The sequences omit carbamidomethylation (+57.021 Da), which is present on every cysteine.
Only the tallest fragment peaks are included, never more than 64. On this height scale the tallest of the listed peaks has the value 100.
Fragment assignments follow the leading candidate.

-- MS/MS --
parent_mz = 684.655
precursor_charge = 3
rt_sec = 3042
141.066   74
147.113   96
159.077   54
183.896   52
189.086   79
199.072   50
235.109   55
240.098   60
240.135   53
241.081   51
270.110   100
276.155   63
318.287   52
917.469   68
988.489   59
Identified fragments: y1 (147.11), y2 (276.16), y8 (917.47), y9 (988.49), b2 (159.08), b2-H2O (141.07), b3-H2O (270.11)
Sequence: ASEEQDFEKAAGLRDEEK (90%)
Explained intensity: 53%
Backbone bonds with an ion: 5 of 17
Residues whose order the peaks leave open: A1-S2, E3-K9, A11-E16

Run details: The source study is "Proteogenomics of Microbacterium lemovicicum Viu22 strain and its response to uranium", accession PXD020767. The sample originates from Microbacterium sp. LEw-1055. Recorded for this sample: strain: Viu22. Proteins were cut into peptides with trypsin. These spectra were measured on Q Exactive HF.